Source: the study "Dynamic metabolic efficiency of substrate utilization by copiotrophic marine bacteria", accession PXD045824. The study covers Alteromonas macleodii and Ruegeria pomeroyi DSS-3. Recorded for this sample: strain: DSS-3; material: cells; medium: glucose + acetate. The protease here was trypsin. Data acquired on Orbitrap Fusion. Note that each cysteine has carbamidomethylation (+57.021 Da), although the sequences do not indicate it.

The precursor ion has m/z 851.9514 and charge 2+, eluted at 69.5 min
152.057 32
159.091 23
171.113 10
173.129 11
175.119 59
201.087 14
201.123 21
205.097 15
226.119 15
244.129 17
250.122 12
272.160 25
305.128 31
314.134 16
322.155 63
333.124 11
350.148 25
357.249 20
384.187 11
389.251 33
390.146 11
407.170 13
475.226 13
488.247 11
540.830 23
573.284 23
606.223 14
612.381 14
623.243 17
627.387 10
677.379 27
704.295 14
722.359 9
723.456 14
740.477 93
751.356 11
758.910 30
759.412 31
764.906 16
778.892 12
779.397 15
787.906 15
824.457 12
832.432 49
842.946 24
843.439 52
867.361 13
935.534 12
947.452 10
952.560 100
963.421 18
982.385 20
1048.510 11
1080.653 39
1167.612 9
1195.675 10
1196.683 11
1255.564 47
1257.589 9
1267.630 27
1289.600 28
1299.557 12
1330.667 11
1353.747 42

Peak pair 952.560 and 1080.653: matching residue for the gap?
They sit 128.093 apart, and that matches lysine (K) (residue mass 128.095).

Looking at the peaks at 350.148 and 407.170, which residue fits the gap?
The peaks are 57.022 apart, matching glycine (G) with residue mass 57.021.

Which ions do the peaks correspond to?
imm. W at 159.091; internal-DK at 244.129; a2 at 322.155; b2 at 350.148; y3 at 357.249; b3 at 407.170; y9^2 at 540.830; b5 at 623.243; y5 at 627.387; y12^2 at 677.379; b12^2 at 722.359; y6-NH3 at 723.456; y6 at 740.477; y13^2 at 758.910; y13^2 13C at 759.412; b13^2 at 778.892; b13^2 13C at 779.397; prec-H2O^2 at 842.946; prec-NH3^2 at 843.439; y8-NH3 at 935.534; y8 at 952.560; b8 at 963.421; y9 at 1080.653; y10 at 1195.675; y10 13C at 1196.683; y12 at 1353.747

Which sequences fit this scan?
- WYGTDKPDLRNPIK: 99%

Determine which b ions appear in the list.
b2, b3, b5, b8, b12 and b13.

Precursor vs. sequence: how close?
Error +2.6 ppm vs. calculated m/z 851.9492.